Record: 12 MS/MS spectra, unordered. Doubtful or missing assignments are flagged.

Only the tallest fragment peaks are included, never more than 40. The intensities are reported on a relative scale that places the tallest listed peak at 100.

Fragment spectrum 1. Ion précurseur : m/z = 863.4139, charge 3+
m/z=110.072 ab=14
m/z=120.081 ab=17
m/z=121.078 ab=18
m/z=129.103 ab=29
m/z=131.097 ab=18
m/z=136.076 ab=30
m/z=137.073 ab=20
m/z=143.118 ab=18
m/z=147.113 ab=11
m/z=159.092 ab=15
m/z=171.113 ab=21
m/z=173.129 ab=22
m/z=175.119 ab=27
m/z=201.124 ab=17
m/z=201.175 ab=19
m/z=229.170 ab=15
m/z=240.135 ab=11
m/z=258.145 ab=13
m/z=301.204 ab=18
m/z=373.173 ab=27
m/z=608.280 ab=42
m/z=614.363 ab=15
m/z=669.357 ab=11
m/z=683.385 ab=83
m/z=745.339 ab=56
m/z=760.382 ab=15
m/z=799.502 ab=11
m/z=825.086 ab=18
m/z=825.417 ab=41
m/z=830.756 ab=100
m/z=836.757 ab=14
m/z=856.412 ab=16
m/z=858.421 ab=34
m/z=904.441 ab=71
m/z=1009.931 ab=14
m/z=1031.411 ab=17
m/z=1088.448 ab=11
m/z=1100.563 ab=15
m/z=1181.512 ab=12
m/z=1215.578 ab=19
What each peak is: no ion series assigned
Assignment: no reliable match

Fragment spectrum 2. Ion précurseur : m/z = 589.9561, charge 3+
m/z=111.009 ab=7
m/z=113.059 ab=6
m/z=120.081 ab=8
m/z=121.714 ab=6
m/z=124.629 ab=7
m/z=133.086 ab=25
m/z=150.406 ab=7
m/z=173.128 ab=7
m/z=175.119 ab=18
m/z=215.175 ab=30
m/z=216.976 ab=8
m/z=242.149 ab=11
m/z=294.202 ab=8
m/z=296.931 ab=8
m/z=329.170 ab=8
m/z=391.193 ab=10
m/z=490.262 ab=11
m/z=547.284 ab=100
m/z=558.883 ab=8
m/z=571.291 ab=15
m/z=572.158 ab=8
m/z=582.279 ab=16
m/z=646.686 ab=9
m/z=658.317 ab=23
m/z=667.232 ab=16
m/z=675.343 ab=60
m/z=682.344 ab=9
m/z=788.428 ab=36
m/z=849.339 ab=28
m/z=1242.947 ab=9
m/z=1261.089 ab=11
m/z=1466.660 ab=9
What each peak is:
175.119 → y1 +R
391.193 → y3 +TD
490.262 → y4 +V
547.284 → y5 +G
675.343 → y6 +Q
788.428 → y7 +L
667.232 → b6
658.317 → y6-NH3
329.170 → y6-H2O(2+)
682.344 → b7-H3PO4
849.339 → b8-H2O
242.149 → internal LQ
Assignment: S[Phospho]PSSDLLSILQGVTDR, probability 0.75; alternatively SPS[Phospho]SDLLSILQGVTDR, probability 0.10; alternatively SPSS[Phospho]DLLSILQGVTDR, probability 0.10
The peaks do not settle the modification site.
Species: Arabidopsis thaliana

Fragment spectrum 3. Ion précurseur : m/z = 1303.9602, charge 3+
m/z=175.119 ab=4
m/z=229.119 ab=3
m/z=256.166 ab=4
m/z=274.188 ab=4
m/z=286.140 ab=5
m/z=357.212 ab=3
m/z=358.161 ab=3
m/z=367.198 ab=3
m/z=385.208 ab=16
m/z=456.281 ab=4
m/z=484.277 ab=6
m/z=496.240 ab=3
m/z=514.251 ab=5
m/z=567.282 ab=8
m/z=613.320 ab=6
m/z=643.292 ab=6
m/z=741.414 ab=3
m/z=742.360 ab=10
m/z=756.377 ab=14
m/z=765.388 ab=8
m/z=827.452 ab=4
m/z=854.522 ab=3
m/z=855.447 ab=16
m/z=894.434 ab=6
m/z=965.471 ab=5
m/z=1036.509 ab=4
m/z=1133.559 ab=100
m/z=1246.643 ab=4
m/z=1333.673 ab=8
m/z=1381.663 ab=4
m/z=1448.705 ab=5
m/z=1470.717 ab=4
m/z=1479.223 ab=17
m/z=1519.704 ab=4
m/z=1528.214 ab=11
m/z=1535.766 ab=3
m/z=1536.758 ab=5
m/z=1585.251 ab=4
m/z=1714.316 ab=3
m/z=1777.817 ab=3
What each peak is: no ion series assigned
Assignment: no reliable match

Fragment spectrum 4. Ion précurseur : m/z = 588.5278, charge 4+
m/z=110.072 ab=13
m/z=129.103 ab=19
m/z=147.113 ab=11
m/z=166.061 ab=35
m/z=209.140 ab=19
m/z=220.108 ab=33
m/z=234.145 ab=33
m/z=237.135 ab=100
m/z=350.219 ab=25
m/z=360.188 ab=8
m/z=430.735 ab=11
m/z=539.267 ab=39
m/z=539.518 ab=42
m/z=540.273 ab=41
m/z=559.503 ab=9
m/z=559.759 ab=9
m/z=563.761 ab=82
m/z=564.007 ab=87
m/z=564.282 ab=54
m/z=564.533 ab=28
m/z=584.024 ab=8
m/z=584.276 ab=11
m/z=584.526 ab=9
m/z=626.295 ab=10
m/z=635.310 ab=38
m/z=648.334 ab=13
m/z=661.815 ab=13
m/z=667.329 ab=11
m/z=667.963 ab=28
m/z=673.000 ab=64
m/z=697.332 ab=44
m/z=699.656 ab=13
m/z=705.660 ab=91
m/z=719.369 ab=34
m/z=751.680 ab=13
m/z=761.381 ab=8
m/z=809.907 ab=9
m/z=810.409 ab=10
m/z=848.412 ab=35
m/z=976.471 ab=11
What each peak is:
147.113 → y1 +K
234.145 → y2 +S
648.334 → y5 +ERE
719.369 → y6 +A
360.188 → y6(2+)
848.412 → y7 +E
976.471 → y8 +Q
539.267 → y9(2+) +T
626.295 → y11(2+) +SS
661.815 → y12(2+) +A
697.332 → y13(2+) +A
761.381 → y14(2+) +K
809.907 → y15(2+) +P
540.273 → y15(3+)
667.963 → y18(3+) +SES[Phospho]
705.660 → y19(3+) +L
563.761 → y20(4+) +H
237.135 → b2 +VH
350.219 → b3 +L
129.103 → y1-H2O
635.310 → b6-H3PO4
430.735 → b8-H3PO4(2+)
209.140 → a2
584.024 → prec-H2O(4+)
584.276 → prec-NH3(4+)
110.072 → imm. H
564.007 → y20(4+)+i
584.526 → prec-NH3(4+)+i
810.409 → y15(2+)+i
Assignment: VHLSES[Phospho]PKAASSTQEAERESK, probability 0.75; alternatively VHLS[Phospho]ESPKAASSTQEAERESK, probability 0.20
The peaks do not settle the modification site.

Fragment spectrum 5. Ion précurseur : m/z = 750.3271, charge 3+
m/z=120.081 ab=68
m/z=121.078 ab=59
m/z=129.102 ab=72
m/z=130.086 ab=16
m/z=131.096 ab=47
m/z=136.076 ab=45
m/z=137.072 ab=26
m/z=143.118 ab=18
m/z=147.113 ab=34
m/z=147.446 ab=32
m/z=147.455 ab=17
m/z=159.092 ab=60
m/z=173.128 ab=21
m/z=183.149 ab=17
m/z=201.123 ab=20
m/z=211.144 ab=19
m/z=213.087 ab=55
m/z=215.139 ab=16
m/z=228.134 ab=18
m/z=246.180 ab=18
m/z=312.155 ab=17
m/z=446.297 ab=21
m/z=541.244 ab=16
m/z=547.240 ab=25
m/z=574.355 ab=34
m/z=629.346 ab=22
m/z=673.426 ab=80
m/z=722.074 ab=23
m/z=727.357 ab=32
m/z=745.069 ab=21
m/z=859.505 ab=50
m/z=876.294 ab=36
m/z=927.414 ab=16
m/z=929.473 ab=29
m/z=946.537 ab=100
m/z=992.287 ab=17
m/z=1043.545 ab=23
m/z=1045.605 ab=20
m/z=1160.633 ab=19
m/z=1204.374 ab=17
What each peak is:
147.113 → y1 +K
246.180 → y2 +V
446.297 → y4 +SL
574.355 → y5 +Q
673.426 → y6 +V
859.505 → y7 +W
946.537 → y8 +S
1045.605 → y9 +V
1160.633 → y10 +D
629.346 → y11(2+) +P
992.287 → b9
1204.374 → b11 +PD
129.102 → y1-H2O
130.086 → y1-NH3
215.139 → y4-NH3(2+)
173.128 → internal SL-CO
201.123 → internal SL
213.087 → internal PD
228.134 → internal VQ
312.155 → internal PDV
120.081 → imm. F
159.092 → imm. W
Assignment: S[Phospho]SSSFDGDEPDVSWVQSLVK, probability 0.30; alternatively SSSS[Phospho]FDGDEPDVSWVQSLVK, probability 0.25; alternatively SS[Phospho]SSFDGDEPDVSWVQSLVK, probability 0.25; alternatively SSS[Phospho]SFDGDEPDVSWVQSLVK, probability 0.20
The peaks do not settle the modification site.
Species: Arabidopsis thaliana

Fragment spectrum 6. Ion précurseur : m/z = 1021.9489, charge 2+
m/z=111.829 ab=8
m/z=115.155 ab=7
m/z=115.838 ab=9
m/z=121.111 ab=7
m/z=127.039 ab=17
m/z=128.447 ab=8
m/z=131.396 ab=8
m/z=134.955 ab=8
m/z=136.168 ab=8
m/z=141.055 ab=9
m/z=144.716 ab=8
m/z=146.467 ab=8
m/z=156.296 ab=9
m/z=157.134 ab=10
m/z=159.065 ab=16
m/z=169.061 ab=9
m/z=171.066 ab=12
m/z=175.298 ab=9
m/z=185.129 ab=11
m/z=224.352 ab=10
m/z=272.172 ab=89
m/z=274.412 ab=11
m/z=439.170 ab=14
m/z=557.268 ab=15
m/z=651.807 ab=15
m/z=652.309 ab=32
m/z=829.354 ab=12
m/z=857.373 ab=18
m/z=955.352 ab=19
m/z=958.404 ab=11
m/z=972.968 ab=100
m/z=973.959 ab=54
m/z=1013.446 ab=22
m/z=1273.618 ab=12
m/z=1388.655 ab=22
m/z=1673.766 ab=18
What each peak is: no ion series assigned
Assignment: unidentified

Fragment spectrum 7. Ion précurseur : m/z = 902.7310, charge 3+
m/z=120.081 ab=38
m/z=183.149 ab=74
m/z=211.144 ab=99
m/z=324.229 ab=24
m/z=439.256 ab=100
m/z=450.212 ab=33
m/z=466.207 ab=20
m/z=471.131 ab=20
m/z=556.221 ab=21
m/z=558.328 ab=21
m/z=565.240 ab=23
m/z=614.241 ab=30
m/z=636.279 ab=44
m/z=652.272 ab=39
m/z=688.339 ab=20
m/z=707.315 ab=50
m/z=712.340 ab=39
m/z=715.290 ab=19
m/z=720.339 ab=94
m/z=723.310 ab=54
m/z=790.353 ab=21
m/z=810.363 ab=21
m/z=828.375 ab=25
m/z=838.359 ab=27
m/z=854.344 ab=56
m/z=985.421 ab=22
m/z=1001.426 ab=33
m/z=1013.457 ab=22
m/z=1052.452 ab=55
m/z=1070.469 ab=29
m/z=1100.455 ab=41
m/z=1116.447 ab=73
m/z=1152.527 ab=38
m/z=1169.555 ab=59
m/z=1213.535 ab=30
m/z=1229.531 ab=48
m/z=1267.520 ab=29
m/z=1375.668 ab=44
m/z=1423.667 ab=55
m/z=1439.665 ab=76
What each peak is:
450.212 → y4
565.240 → y5 +D
636.279 → y6 +A
707.315 → y7 +A
854.344 → y8 +M[Oxidation]
1001.426 → y9 +F
1116.447 → y10 +D
1229.531 → y11 +I
1439.665 → y13 +PL
720.339 → y13(2+)
1267.520 → b13
790.353 → y8-CH4SO
1052.452 → y10-CH4SO
1375.668 → y13-CH4SO
688.339 → y13-CH4SO(2+)
614.241 → b7-H3PO4
715.290 → b8-H3PO4
828.375 → b9-H3PO4
1013.457 → b11-H3PO4
1070.469 → b12-H3PO4
1169.555 → b13-H3PO4
183.149 → internal PL-CO
211.144 → internal PL
324.229 → internal PLI
439.256 → internal PLID
120.081 → imm. F
Assignment: GAES[Phospho]TDATLNAGVPLIDFM[Oxidation]AADSGMR, probability 0.55; alternatively GAEST[Phospho]DATLNAGVPLIDFM[Oxidation]AADSGMR, probability 0.30; alternatively GAESTDAT[Phospho]LNAGVPLIDFM[Oxidation]AADSGMR, probability 0.10
The peaks do not settle the modification site.
Species: Arabidopsis thaliana

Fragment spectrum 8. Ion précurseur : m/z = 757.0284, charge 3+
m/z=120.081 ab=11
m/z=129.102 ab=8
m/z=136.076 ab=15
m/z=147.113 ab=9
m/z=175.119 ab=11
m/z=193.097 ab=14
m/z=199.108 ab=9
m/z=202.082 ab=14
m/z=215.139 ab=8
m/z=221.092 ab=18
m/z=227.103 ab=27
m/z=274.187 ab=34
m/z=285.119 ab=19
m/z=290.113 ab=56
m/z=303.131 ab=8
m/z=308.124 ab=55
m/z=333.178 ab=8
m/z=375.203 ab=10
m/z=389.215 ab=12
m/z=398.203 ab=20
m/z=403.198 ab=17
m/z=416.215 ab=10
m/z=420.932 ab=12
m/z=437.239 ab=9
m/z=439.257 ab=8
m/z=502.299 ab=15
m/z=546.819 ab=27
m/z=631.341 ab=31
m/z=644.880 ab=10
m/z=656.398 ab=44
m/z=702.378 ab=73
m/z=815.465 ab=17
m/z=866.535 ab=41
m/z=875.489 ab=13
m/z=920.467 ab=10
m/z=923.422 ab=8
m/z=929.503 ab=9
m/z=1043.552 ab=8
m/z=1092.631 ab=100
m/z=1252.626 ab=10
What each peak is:
175.119 → y1 +R
274.187 → y2 +V
389.215 → y3 +D
502.299 → y4 +L
631.341 → y5 +E
702.378 → y6 +A
815.465 → y7 +L
929.503 → y8 +N
1043.552 → y9 +N
202.082 → b2 +NS
303.131 → b3 +T
416.215 → b4 +L
285.119 → b3-H2O
398.203 → b4-H2O
Assignment: NSTLLGLDSSS[Phospho]ANNLAELDVR, probability 0.40; alternatively NSTLLGLDSS[Phospho]SANNLAELDVR, probability 0.30; alternatively NSTLLGLDS[Phospho]SSANNLAELDVR, probability 0.25
The peaks do not settle the modification site.
Species: Arabidopsis thaliana

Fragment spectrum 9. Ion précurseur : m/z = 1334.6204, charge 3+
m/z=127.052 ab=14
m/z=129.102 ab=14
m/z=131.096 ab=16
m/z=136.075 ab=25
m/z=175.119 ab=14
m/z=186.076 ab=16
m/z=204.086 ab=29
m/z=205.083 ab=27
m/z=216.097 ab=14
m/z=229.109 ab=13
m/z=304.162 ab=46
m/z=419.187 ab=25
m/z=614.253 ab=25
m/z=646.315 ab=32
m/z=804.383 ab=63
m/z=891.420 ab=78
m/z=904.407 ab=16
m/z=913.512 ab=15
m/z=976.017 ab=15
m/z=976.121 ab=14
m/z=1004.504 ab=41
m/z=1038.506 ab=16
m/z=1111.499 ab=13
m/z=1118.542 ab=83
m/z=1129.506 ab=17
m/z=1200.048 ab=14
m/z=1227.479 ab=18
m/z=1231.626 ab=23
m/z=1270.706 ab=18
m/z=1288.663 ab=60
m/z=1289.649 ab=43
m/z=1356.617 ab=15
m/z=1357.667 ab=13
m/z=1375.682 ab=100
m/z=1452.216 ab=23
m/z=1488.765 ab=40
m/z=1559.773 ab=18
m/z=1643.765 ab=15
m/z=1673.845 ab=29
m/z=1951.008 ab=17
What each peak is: no ion series assigned
Assignment: none found

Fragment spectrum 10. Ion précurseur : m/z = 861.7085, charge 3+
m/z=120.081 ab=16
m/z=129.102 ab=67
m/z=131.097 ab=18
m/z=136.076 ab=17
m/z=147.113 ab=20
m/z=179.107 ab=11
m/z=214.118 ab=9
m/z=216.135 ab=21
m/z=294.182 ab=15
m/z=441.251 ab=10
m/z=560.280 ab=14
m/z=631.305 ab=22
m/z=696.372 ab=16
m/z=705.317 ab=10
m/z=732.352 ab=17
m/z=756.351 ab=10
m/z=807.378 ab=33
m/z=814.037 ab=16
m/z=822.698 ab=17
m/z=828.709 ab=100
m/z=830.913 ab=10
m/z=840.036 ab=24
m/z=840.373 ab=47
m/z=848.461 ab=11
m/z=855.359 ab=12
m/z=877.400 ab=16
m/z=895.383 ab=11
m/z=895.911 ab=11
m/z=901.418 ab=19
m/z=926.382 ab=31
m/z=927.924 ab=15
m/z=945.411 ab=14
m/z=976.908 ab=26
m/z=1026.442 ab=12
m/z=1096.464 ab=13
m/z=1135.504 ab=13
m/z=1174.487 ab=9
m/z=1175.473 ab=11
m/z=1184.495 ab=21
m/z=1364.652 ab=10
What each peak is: no ion series assigned
Assignment: no peptide assigned

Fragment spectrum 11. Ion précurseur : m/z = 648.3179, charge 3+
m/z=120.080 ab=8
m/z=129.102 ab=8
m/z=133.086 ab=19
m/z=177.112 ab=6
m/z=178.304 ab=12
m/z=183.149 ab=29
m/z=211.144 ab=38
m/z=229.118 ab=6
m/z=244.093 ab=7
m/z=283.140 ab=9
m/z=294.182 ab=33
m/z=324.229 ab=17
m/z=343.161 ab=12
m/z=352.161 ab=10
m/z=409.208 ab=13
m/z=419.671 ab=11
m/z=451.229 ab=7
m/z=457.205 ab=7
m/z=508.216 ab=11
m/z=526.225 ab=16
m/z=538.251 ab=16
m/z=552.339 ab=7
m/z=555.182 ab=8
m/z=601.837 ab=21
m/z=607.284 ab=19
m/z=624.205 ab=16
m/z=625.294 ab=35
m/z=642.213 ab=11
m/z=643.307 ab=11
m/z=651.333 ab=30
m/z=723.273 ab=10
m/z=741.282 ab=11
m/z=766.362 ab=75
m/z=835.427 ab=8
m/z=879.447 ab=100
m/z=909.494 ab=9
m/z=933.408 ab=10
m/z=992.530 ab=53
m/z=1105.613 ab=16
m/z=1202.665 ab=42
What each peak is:
294.182 → y2 +FK
409.208 → y3 +D
538.251 → y4 +E
651.333 → y5 +I
766.362 → y6 +D
879.447 → y7 +L
992.530 → y8 +I
1105.613 → y9 +L
1202.665 → y10 +P
601.837 → y10(2+)
555.182 → b5
642.213 → b6 +S
741.282 → b7 +V
129.102 → y1-H2O
244.093 → b3-H3PO4
343.161 → b4-H3PO4
457.205 → b5-H3PO4
624.205 → b6-H2O
643.307 → b7-H3PO4
723.273 → b7-H2O
933.408 → b9-H2O
183.149 → internal PL-CO
211.144 → internal PL
229.118 → internal LD
324.229 → internal PLI
552.339 → internal PLILD
120.080 → imm. F
Assignment: SS[Phospho]SVNSVPLILDIEDFK, probability 0.35; alternatively SSS[Phospho]VNSVPLILDIEDFK, probability 0.35; alternatively S[Phospho]SSVNSVPLILDIEDFK, probability 0.25
The peaks do not settle the modification site.

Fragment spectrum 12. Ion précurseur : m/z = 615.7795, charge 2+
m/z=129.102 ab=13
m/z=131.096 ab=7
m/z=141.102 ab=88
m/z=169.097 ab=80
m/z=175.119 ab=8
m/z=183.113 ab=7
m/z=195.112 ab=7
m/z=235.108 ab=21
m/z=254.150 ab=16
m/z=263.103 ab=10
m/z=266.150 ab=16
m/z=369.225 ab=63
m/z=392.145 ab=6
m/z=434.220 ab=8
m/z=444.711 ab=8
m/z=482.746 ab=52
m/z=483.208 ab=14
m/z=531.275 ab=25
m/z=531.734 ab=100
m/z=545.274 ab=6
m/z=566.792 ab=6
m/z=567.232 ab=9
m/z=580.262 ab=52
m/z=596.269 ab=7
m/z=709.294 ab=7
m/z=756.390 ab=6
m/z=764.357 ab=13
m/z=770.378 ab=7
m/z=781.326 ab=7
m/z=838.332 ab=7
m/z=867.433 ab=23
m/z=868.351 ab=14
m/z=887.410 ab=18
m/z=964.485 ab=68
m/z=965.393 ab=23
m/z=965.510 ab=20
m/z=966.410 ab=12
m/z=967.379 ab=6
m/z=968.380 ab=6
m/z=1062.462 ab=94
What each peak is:
175.119 → y1 +R
369.225 → y3 +PP
781.326 → y7
868.351 → y8 +S
483.208 → y9(2+) +P
1062.462 → y10 +P
531.734 → y10(2+)
580.262 → y11(2+) +P
169.097 → b2 +AP
266.150 → b3 +P
770.378 → y8-H3PO4
867.433 → y9-H3PO4
434.220 → y9-H3PO4(2+)
964.485 → y10-H3PO4
482.746 → y10-H3PO4(2+)
531.275 → y11-H3PO4(2+)
764.357 → b9-H3PO4
141.102 → a2
566.792 → prec-H3PO4(2+)
195.112 → internal PP
Assignment: APPPSSTGS[Phospho]PPR, probability 0.40; alternatively APPPSS[Phospho]TGSPPR, probability 0.30; alternatively APPPSST[Phospho]GSPPR, probability 0.20
The peaks do not settle the modification site.
Species: Arabidopsis thaliana

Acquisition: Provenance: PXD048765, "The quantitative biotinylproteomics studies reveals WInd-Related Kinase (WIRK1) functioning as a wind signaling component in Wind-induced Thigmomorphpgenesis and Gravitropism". Organism(s): Arabidopsis thaliana. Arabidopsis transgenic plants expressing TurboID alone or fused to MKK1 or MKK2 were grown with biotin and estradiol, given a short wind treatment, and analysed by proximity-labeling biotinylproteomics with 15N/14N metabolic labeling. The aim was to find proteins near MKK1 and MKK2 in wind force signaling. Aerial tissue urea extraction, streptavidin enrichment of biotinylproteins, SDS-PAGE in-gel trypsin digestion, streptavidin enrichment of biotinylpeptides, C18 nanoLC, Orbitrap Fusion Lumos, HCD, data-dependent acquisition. The measurements were made on Orbitrap Fusion Lumos.